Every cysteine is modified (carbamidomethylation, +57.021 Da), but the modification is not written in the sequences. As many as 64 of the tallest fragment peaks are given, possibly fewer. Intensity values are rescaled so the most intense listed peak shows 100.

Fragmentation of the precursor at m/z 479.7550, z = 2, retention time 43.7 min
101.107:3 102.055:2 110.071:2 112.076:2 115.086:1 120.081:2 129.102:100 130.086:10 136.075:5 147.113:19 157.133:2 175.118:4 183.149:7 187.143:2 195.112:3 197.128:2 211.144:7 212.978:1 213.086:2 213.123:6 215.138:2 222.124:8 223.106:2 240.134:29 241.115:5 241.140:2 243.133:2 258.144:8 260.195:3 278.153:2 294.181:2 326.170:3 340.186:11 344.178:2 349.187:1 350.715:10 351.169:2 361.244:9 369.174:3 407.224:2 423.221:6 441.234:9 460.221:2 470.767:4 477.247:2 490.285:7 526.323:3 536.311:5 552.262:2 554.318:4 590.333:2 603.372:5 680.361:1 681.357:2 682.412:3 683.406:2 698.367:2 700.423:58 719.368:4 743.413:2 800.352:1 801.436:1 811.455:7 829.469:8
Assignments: 101.11 [imm. K], 102.06 [imm. E], 129.10 [y1-18], 130.09 [y1-17], 147.11 [y1], 222.12 [b2-18], 223.11 [b2-17], 240.13 [b2], 278.15 [y2], 349.19 [y3], 351.17 [b3-18], 369.17 [b3], 460.22 [y4-17], 477.25 [y4], 590.33 [y5], 681.36 [b6], 719.37 [y6], 829.47 [y7-18]
Matches:
- [Gln->pyro-Glu]-QKEIQAMK (99%)
Modified residues: cyclisation to pyroglutamate on the N-terminus
Chemical formula: C41H71N11O13S
Theoretical neutral mass: 957.4954 Da
Precursor error: +0.1 ppm
Share of listed intensity explained: 46%
Bond coverage: 6 of 7
From protein: Spectrin alpha chain, erythrocytic 1 (Spta1, P08032)
Residues: 2199-2206
Neutral mass: 957.495 Da
Probable second peptide in the scan: KEPLETLK/2 at m/z 479.28, with 258.14 [b2], 260.20 [y2], 361.24 [y3], 490.29 [y4], 603.37 [y5], 698.37 [b6], 700.42 [y6], 811.46 [b7]

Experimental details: The sample is from Mus musculus. Sample details: genotype: wild type; material: spleen; extract: integral membrane fraction (carbonate-extracted); time: adult. Digest: trypsin.